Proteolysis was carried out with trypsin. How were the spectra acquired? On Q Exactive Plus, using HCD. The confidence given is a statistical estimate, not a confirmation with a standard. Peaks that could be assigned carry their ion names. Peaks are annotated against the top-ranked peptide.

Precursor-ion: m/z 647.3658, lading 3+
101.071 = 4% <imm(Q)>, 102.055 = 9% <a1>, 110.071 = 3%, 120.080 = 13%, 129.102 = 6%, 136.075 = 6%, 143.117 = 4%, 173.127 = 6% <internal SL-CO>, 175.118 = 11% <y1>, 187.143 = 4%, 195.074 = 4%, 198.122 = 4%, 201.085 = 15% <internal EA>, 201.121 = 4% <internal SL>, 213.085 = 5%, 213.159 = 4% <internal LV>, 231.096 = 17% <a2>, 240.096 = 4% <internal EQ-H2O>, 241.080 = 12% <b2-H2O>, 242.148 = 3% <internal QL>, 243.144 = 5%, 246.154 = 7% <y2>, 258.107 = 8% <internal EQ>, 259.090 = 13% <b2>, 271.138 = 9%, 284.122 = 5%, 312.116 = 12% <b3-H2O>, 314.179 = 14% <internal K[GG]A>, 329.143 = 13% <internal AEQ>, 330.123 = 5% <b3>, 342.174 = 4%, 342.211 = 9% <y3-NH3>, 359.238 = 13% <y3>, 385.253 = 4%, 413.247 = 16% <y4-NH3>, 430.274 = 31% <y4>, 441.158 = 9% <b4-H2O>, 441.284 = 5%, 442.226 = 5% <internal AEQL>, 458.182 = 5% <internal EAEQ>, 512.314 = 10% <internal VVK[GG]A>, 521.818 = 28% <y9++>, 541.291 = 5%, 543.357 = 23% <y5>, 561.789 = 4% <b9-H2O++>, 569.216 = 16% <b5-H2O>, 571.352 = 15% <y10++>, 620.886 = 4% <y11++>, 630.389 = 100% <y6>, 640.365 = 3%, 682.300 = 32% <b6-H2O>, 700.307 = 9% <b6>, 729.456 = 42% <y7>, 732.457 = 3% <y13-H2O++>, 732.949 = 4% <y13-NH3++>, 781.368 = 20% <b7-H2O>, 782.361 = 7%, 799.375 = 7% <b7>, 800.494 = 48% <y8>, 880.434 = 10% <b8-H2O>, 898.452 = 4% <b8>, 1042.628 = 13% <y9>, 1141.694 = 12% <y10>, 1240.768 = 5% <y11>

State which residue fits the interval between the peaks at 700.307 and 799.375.
The spacing of 99.068 matches valine (V), whose residue mass is 99.068.

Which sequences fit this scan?
EEAEQLVVK[GG]AVSLAIAR - confident, 99%

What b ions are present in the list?
b2, b3, b6, b7 and b8.

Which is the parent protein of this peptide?
Proteasome subunit beta type-6 (PBA1, Q8LD27), residues 162 to 178; the same sequence is also encoded elsewhere (other genes: 1).